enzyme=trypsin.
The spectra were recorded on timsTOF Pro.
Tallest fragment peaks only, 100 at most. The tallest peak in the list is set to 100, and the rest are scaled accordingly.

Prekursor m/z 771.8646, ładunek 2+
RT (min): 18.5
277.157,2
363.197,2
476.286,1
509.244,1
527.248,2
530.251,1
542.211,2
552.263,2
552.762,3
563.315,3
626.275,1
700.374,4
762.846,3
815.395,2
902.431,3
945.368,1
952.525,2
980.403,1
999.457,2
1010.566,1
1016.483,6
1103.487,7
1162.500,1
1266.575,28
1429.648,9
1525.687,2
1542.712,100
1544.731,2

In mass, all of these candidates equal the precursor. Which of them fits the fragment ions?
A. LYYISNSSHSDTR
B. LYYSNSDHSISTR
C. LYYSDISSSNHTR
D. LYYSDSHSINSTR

Option B. Matched fragment ions of the b and y series: 5 for A, 14 for B, 7 for C and 8 for D.

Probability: 0.99
Fragment matches:
  277.157 b2
  363.197 y3
  476.286 y4
  509.244 b4-H2O
  527.248 b4
  552.263 y10++
  563.315 y5
  700.374 y6
  762.846 prec-H2O++
  815.395 y7
  902.431 y8
  980.403 b8
  999.457 y9-NH3
  1016.483 y9
  1103.487 y10
  1162.500 b10-H2O
  1266.575 y11
  1429.648 y12
  1542.712 prec